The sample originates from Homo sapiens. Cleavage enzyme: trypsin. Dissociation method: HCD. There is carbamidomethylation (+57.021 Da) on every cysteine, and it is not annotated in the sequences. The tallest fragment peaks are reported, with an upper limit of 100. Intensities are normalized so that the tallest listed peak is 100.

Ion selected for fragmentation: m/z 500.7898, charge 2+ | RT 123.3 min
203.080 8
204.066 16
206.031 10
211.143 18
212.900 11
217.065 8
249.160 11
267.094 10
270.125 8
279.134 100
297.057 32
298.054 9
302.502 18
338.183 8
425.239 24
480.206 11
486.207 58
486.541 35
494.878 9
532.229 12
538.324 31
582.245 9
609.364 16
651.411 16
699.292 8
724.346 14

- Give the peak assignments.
  279.134  y2 +PY
211.143  b2 +LP
538.324  b5 +IVD
651.411  b6 +I
425.239  int. PIVD
609.364  int. PIVDIA

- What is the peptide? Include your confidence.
  LPIVDIAPY
Conf.: 99%
Also possible: none close

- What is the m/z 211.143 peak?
  The peak at m/z 211.143 belongs to b2, i.e. the first 2 residues (LP), charge 1+.

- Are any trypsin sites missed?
  There are none.